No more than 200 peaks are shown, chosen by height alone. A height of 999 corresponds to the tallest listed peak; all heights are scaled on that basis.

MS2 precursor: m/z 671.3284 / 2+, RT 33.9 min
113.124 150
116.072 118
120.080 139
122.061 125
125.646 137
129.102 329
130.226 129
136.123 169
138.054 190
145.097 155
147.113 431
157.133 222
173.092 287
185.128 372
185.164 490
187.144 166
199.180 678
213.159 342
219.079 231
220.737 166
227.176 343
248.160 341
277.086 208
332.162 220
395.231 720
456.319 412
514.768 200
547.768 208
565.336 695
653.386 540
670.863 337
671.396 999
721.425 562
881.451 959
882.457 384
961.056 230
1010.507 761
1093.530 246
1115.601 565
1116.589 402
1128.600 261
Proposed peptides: {"LAM[Oxidation]EC[Carbamidomethyl]GVGIFTK": "firm"}
Formula: C58H96N14O18S2 | Calculated monoisotopic mass: 1340.6468 Da | Error: -3.4 ppm | Intensity explained: 47% | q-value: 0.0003
Fragment annotation: 120.08 = F immonium | 129.10 = y1-H2O | 147.11 = y1 | 157.13 = a2 | 185.13 = b2 | 219.08 = internal AM[Oxidation] | 248.16 = y2 | 277.09 = internal M[Oxidation]E | 332.16 = b3 | 395.23 = y3 | 565.34 = y5 | 721.43 = y7 | 881.45 = y8 | 882.46 = y8 M+1 | 1010.51 = y9 | 1093.53 = y10-CH4SO

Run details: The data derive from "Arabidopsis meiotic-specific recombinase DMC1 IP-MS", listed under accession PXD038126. Taxonomy: Arabidopsis thaliana. Recorded for this sample: treatment: anti-FLAG immunoprecipitation. Proteolysis was carried out with trypsin. Fragment spectra were generated by HCD and measured on Orbitrap Fusion Lumos.